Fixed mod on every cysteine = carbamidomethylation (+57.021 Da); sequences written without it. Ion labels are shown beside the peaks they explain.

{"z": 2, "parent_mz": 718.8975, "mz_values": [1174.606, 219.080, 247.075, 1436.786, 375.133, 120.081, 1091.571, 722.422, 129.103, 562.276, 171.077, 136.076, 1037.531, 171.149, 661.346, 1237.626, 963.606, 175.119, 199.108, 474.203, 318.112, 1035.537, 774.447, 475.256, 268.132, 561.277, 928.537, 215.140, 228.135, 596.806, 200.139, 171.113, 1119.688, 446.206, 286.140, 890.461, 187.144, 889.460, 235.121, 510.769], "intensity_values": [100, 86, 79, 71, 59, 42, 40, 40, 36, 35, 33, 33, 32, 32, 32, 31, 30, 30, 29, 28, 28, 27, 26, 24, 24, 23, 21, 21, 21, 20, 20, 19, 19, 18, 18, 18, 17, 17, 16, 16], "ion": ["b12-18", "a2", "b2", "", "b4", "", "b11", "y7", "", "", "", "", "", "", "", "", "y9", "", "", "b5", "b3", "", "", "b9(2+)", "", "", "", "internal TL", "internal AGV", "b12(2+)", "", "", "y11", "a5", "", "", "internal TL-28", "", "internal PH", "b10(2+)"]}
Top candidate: DMAGVLKPHAATLL - confident, 99%
Theoretical neutral mass: 1435.7857 Da
Matched intensity: 51%
Bonds covered: 9 of 13
Species: Sordaria macrospora
Observed mass: 1435.780 Da
Peptide ends: one end was not made by the enzyme
Order not fixed by the main ion series: D1-M2, L6-K7, P8-H9

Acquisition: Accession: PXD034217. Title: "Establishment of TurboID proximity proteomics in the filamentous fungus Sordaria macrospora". The analysed material came from Sordaria macrospora. The sample: material: mycelium; medium: Sordaria Westergaard's medium with 50 nM biotin and 40 mg/L arginine; time: 4 days growth; treatment: biotin boost 10 µM, 30 min; extract: biotin affinity purification (Strep-Tactin). Enzyme used for proteolysis: trypsin. Spectra from Q Exactive HF. The software merged each recognised isotope cluster into one peak at charge 1.